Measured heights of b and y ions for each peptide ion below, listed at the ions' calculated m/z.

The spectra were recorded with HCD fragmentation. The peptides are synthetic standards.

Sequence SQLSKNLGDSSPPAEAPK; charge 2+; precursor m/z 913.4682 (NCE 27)
147.113[35] [y1]
216.098[526] [b2]
244.166[853] [y2]
315.203[471] [y3]
329.182[330] [b3]
416.214[251] [b4]
444.245[100] [y4]
544.309[160] [b5]
612.335[126] [y6]
658.352[254] [b6]
705.865[310] [y14++]
709.388[959] [y7]
749.381[522] [y15++]
756.370[104] [b15++]
771.436[475] [b7]
791.889[49] [b16++]
796.420[216] [y8]
805.923[625] [y16++]
828.457[84] [b8]
883.452[686] [y9]
943.484[483] [b9]
998.479[187] [y10]
1030.516[104] [b10]
1055.500[1000] [y11]
1117.548[344] [b11]
1168.584[451] [y12]
1282.627[868] [y13]
1382.691[28] [b14]
1410.722[158] [y14]
1497.754[196] [y15]
1511.734[199] [b15]
1582.771[455] [b16]
1610.838[79] [y16]

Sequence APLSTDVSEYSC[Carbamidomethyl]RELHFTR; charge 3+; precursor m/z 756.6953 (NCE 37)
169.097[579] [b2]
175.119[979] [y1]
276.167[140] [y2]
560.294[164] [y4]
684.828[351] [y10++]
749.349[151] [y11++]
792.865[338] [y12++]
842.399[976] [y13++]
899.912[423] [y14++]
900.431[223] [b9]
950.436[384] [y15++]
993.952[1000] [y16++]
1050.494[665] [y17++]

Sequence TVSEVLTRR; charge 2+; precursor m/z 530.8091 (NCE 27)
175.119[1000] [y1]
201.123[808] [b2]
288.155[107] [b3]
322.714[563] [y5++]
417.198[199] [b4]
430.751[1000] [y7++]
432.268[145] [y3]
480.285[188] [y8++]
545.352[234] [y4]
644.420[185] [y5]
773.463[142] [y6]
860.495[810] [y7]
886.499[920] [b8]

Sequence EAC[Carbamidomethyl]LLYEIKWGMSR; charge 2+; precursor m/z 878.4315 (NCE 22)
175.119[483] [y1]
361.118[548] [b3]
450.213[883] [y4]
474.202[394] [b4]
587.286[370] [b5]
636.292[1000] [y5]
764.387[432] [y6]
778.392[446] [y12++]
813.910[500] [y13++]
877.471[952] [y7]
992.476[642] [b8]
1006.514[386] [y8]
1169.577[991] [y9]
1306.650[306] [b10]

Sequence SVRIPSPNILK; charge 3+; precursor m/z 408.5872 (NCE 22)
147.113[62] [y1]
187.108[95] [b2]
228.650[36] [b4++]
244.166[14] [y4++]
260.197[75] [y2]
277.176[334] [b5++]
292.692[566] [y5++]
320.692[460] [b6++]
343.209[76] [b3]
369.219[37] [b7++]
373.281[53] [y3]
384.734[136] [y7++]
426.240[21] [b8++]
456.293[355] [b4]
482.782[19] [b9++]
487.324[121] [y4]
519.327[541] [y9++]
553.346[22] [b5]
568.861[72] [y10++]
584.377[1000] [y5]
640.378[389] [b6]
671.409[141] [y6]
768.461[89] [y7]
851.473[16] [b8]

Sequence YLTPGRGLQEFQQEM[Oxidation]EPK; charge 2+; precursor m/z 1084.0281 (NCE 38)
147.113[194] [y1]
244.166[1000] [y2]
277.155[251] [b2]
373.208[24] [y3]
378.202[34] [b3]
520.244[35] [y4]
858.483[34] [b8]
986.542[104] [b9]
1115.584[186] [b10]
1262.653[40] [b11]
1390.711[94] [b12]
1647.812[37] [b14]

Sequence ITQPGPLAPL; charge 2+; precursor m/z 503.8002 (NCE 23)
132.102[185] [y1]
229.155[1000] [y2]
300.192[91] [y3]
510.329[64] [y5]
664.403[209] [y7]
707.409[46] [b7]
778.446[462] [b8]

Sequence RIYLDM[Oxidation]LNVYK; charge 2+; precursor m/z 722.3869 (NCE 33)
147.113[500] [y1]
270.192[39] [b2]
310.176[1000] [y2]
404.705[269] [b6++]
409.245[163] [y3]
433.256[121] [b3]
461.247[67] [b7++]
506.263[49] [y8++]
518.268[73] [b8++]
523.287[96] [y4]
546.340[176] [b4]
567.802[154] [b9++]
644.336[62] [y10++]
661.367[708] [b5]
783.407[52] [y6]
808.402[518] [b6]
898.434[26] [y7]
921.486[274] [b7]
1035.529[638] [b8]
1134.598[419] [b9]
1297.661[133] [b10]

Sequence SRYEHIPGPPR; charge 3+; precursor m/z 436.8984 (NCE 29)
175.119[69] [y1]
185.116[8] [y3++]
244.140[7] [b2]
262.153[315] [y5++]
272.172[25] [y2]
337.156[355] [b5++]
369.224[98] [y3]
393.698[21] [b6++]
407.204[7] [b3]
426.246[190] [y4]
523.299[1000] [y5]
536.246[190] [b4]
567.788[57] [b10++]
673.305[695] [b5]
786.389[84] [b6]

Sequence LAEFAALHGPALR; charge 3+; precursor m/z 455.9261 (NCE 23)
175.119[34] [y1]
185.128[712] [b2]
228.650[2] [y4++]
257.161[3] [y5++]
288.203[5] [y2]
314.171[113] [b3]
325.690[118] [y6++]
359.240[2] [y3]
382.232[55] [y7++]
417.751[136] [y8++]
427.232[8] [b8++]
453.269[302] [y9++]
461.239[11] [b4]
513.314[167] [y5]
526.804[430] [y10++]
532.277[18] [b5]
591.325[1000] [y11++]
603.314[15] [b6]
626.844[623] [y12++]
650.373[96] [y6]
716.398[2] [b7]
763.457[29] [y7]
834.494[17] [y8]
905.532[14] [y9]
1007.531[3] [b10]
1052.600[3] [y10]
1078.568[3] [b11]

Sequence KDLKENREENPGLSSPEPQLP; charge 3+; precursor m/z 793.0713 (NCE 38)
116.071[1000] [y1]
229.155[289] [y2]
244.129[252] [b2]
357.213[117] [y3]
485.308[69] [b4]
628.815[182] [b10++]
705.852[326] [b12++]
762.394[327] [b13++]
805.910[71] [b14++]
849.426[181] [b15++]
962.474[272] [b17++]
1256.623[182] [b10]

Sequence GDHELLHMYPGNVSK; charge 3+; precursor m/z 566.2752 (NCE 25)
147.113[133] [y1]
173.056[32] [b2]
234.145[141] [y2]
301.169[63] [y6++]
310.115[103] [b3]
382.701[45] [y7++]
401.696[801] [b7++]
439.157[59] [b4]
448.221[33] [y8++]
467.216[723] [b8++]
504.278[32] [y5]
516.750[143] [y9++]
548.748[547] [b9++]
552.241[79] [b5]
573.292[37] [y10++]
597.274[36] [b10++]
601.330[1000] [y6]
629.834[99] [y11++]
665.325[175] [b6]
682.806[219] [b12++]
694.356[229] [y12++]
732.340[148] [b13++]
762.885[111] [y13++]
764.394[389] [y7]
775.856[62] [b14++]
802.384[108] [b7]
895.434[254] [y8]
933.425[51] [b8]
1096.488[61] [b9]

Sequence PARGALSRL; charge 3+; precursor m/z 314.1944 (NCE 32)
132.102[79] [y1]
163.103[31] [b3++]
169.097[82] [b2]
227.132[30] [b5++]
288.203[42] [y2]
325.198[51] [b3]
375.235[563] [y3]
382.220[52] [b4]
386.743[112] [y7++]
405.241[47] [b8++]
422.262[1000] [y8++]
453.257[138] [b5]
488.319[175] [y4]
559.356[76] [y5]
616.378[421] [y6]

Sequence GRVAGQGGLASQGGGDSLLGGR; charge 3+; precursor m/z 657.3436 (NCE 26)
175.119[86] [y1]
289.162[174] [y3]
398.725[191] [b9++]
402.246[114] [y4]
434.243[203] [b10++]
477.759[70] [b11++]
508.760[86] [y11++]
552.276[149] [y12++]
569.315[116] [b6]
570.299[151] [b13++]
587.794[62] [y13++]
602.362[147] [y6]
683.358[202] [b8]
774.410[85] [y8]
784.892[372] [b18++]
796.442[408] [b9]
831.432[329] [y9]
841.434[93] [b19++]
867.480[541] [b10]
888.453[1000] [y10]
954.512[187] [b11]
1016.512[168] [y11]
1082.570[71] [b12]
1103.544[225] [y12]
1174.581[109] [y13]